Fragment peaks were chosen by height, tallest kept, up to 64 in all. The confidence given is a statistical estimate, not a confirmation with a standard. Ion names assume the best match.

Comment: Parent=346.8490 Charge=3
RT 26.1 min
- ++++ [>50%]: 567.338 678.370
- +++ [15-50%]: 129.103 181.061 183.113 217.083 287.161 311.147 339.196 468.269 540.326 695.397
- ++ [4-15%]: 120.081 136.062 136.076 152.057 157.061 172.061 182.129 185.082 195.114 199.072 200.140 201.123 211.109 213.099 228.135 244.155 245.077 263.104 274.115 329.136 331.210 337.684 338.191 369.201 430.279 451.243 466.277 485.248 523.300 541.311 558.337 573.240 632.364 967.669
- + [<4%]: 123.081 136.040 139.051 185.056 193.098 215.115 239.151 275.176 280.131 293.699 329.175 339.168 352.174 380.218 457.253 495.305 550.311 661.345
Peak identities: 200.140 internal VQ-CO | 213.099 y2+ | 217.083 a2+ | 228.135 internal VQ | 245.077 b2+ | 352.174 y3-NH3+ | 369.201 y3+ | 451.243 y4-NH3+ | 468.269 y4+ | 550.311 y5-NH3+ | 567.338 y5+ | 678.370 y6-NH3+ | 695.397 y6+
Hits:
* DEVQVVRGH (99%)
Chemical formula: C43H71N15O15 | Calculated monoisotopic mass: 1037.5254 Da | Bond coverage: 6 of 8 | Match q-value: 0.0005 | Observed mass: 1037.525 Da

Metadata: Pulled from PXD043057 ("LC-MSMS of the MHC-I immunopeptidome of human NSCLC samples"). Sampled organism(s): Homo sapiens. Sample details: material: lung tumor tissue; clinical group: non-small cell lung carcinoma; extract: MHC class I immunoprecipitation (W6/32), eluted peptides. No digest: the peptides were measured without adding a protease. Source instrument: orbitrap.